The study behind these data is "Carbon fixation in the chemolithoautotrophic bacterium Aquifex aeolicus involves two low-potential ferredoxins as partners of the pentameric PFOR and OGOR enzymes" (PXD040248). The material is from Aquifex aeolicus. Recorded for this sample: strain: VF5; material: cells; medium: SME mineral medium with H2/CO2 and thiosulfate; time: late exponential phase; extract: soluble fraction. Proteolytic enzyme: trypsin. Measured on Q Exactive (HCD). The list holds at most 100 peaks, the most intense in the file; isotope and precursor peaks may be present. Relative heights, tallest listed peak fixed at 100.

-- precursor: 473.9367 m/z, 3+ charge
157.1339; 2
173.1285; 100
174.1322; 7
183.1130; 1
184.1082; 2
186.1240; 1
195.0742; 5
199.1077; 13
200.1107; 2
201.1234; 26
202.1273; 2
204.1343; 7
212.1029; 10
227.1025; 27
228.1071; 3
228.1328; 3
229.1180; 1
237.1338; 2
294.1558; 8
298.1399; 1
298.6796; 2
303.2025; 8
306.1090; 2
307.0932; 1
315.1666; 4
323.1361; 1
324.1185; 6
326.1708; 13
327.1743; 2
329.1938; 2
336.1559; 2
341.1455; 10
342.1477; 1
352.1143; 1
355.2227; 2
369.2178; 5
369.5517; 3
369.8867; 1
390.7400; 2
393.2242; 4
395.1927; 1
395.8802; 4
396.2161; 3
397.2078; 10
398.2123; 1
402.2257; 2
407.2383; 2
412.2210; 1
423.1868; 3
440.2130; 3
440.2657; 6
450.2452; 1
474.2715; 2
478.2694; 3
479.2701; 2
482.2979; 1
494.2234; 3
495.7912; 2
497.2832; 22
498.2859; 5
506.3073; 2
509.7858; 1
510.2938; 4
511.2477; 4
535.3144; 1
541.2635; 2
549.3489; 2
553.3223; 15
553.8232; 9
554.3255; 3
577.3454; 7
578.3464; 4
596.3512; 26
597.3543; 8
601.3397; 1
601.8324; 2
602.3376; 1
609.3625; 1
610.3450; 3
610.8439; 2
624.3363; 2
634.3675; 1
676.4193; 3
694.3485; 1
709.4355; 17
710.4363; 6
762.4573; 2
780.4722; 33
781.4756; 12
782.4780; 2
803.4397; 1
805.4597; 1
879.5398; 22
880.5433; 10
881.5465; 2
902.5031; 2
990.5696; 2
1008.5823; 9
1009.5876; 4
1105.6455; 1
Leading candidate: SLNPEVAIVGHVGK
Chance of being right: 0.99
Competing matches: none close
Mods: none
Elemental formula: C63H106N18O19
Calculated mass: 1418.7882 Da
Error: +0.1 ppm
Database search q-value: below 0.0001
Protein match: Metallophosphoesterase TT1561-like domain-containing protein (aq_1956, O67769)
Protein positions: 210-223
Measured neutral mass: 1418.788 Da
Peak labels: 173.1285 = a2, 780.4722 = y8, 227.1025 = int(PE), 596.3512 = y6, 201.1234 = b2, 879.5398 = y9, 497.2832 = y5, 709.4355 = y7, 553.3223 = y11++, 199.1077 = int(PE-CO), 326.1708 = int(PEV), 781.4756 = y8 13C, 212.1029 = int(NP), 880.5433 = y9 13C, 397.2078 = int(PEVA), 341.1455 = int(NPE), 1008.5823 = y10, 553.8232 = y11++ 13C, 597.3543 = y6 13C, 303.2025 = y3, 294.1558 = int(VGH), 204.1343 = y2, 174.1322 = a2 13C, 710.4363 = y7 13C, 440.2657 = y4, 498.2859 = y5 13C, 369.2178 = y11+++, 510.2938 = int(PEVAI), 393.2242 = int(VGHV), 315.1666 = b3, 1009.5876 = y10 13C, 440.2130 = int(NPEV), 228.1071 = int(PE) 13C, 610.3450 = y12++, 369.5517 = y11+++ 13C, 228.1328 = int(LN), 554.3255 = y11++ 13C2, 407.2383 = int(IVGH), 990.5696 = y10-H2O, 202.1273 = b2 13C, 782.4780 = y8 13C2, 601.8324 = y12-NH3++, 881.5465 = y9 13C2, 327.1743 = int(PEV) 13C, 184.1082 = int(NP-CO), 298.6796 = y6++, 237.1338 = int(HV), 610.8439 = y12++ 13C, 390.7400 = y8++, 355.2227 = y7++, 541.2635 = b5, 200.1107 = int(PE-CO) 13C, 495.7912 = y10-H2O++, 398.2123 = int(PEVA) 13C, 601.3397 = y12-H2O++, 694.3485 = b7-NH3, 323.1361 = int(NPE-H2O), 183.1130 = b2-H2O, 609.3625 = int(PEVAIV), 602.3376 = y12-NH3++ 13C, 229.1180 = int(EV), 342.1477 = int(NPE) 13C, 395.1927 = b4-NH3, 1105.6455 = y11, 412.2210 = b4, 298.1399 = b3-NH3, 369.8867 = y11+++ 13C2, 186.1240 = y2-H2O